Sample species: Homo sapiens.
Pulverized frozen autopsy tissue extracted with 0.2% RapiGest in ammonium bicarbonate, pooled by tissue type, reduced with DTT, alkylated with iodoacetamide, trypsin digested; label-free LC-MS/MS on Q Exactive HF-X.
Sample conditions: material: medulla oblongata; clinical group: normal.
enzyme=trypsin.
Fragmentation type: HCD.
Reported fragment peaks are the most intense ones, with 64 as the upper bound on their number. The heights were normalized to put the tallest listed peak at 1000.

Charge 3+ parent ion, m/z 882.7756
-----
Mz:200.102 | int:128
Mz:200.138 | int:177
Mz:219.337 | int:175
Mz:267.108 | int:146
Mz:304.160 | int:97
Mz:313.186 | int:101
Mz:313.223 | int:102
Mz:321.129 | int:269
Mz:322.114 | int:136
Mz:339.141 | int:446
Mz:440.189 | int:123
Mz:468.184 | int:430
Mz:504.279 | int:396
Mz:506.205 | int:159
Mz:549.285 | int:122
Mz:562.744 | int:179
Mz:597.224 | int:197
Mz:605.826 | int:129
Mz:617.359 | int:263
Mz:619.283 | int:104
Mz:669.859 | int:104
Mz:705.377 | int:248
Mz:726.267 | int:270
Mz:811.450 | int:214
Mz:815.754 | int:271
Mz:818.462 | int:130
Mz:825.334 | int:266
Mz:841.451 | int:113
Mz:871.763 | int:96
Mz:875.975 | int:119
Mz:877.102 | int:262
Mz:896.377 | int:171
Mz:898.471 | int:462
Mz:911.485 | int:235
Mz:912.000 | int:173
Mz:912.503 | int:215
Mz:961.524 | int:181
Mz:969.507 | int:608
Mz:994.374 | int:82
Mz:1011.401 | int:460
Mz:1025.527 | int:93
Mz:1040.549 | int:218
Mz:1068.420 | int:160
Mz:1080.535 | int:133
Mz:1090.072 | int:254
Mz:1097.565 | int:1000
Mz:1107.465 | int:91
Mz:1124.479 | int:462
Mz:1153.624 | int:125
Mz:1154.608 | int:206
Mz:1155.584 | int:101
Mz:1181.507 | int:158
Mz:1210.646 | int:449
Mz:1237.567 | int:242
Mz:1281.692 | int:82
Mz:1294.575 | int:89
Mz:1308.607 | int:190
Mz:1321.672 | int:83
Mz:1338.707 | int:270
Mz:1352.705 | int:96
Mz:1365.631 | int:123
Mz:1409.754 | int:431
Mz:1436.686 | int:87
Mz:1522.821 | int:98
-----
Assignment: SNHEEEVADLLAQIQASH(cam)ITVER, 0.90
Modifications: carbamidomethylation on H18; Cleavages seen: 19 of 22
Marked peaks:
200.102,internal AQ
267.108,internal HE
304.160,y(2)
313.186,internal LAQ
321.129,b(3)-H2O
322.114,b(3)-NH3
339.141,b(3)
440.189,a(4)
468.184,b(4)
504.279,y(4)
506.205,b(9)(2+)
549.285,y(9)(2+)
562.744,b(10)(2+)
597.224,b(5)
605.826,y(10)(2+)
617.359,y(5)
619.283,b(11)(2+)
669.859,y(11)(2+)
705.377,y(12)(2+)
726.267,b(6)
811.450,y(6)
815.754,y(21)(3+)
818.462,y(14)(2+)
825.334,b(7)
875.975,y(15)(2+)
877.102,p-NH3(3+)
896.377,b(8)
898.471,y(7)
911.485,y(16)(2+)
969.507,y(8)
994.374,b(9)-NH3
1011.401,b(9)
1080.535,y(9)-NH3
1090.072,y(19)(2+)
1097.565,y(9)
1107.465,b(10)-NH3
1124.479,b(10)
1154.608,y(20)(2+)
1210.646,y(10)
1237.567,b(11)
1308.607,b(12)
1321.672,y(11)-NH3
1338.707,y(11)
1409.754,y(12)
1436.686,b(13)
1522.821,y(13)